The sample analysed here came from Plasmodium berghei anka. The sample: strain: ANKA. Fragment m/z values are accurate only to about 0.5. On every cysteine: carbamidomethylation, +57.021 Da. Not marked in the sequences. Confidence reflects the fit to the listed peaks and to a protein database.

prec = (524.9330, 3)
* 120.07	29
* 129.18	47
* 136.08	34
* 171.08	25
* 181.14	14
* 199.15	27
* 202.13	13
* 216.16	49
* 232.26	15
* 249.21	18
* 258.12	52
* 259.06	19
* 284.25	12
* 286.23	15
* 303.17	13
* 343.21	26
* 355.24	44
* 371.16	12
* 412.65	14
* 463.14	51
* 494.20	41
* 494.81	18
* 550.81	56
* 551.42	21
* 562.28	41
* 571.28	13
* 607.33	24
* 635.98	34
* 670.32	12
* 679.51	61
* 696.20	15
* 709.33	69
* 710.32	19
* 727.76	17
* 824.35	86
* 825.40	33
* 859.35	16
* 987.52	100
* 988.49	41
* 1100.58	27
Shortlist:
- TNSGLLYDFVCRK, 0.99
Modified residues: only the fixed ones
Chemical formula: C69H109N19O21S
Bond coverage: 8 of 12
Matched peaks:
* 120.07	29 immonium F
* 129.18	47 y1-18
* 136.08	34 immonium Y
* 171.08	25 n/a
* 181.14	14 n/a
* 199.15	27 b2-17
* 202.13	13 n/a
* 216.16	49 b2
* 232.26	15 y3^2
* 249.21	18 n/a
* 258.12	52 n/a
* 259.06	19 n/a
* 284.25	12 n/a
* 286.23	15 y2-17 or b3-17
* 303.17	13 y2 or b3
* 343.21	26 b4-17
* 355.24	44 y5^2
* 371.16	12 n/a
* 412.65	14 y6^2
* 463.14	51 y3
* 494.20	41 y7^2
* 494.81	18 n/a
* 550.81	56 y8^2
* 551.42	21 n/a
* 562.28	41 y4
* 571.28	13 n/a
* 607.33	24 y9^2
* 635.98	34 y10^2 or b11^2
* 670.32	12 y11-18^2
* 679.51	61 y11^2
* 696.20	15 n/a
* 709.33	69 y5
* 710.32	19 y5+i
* 727.76	17 n/a
* 824.35	86 y6
* 825.40	33 y6+i
* 859.35	16 n/a
* 987.52	100 y7
* 988.49	41 y7+i
* 1100.58	27 y8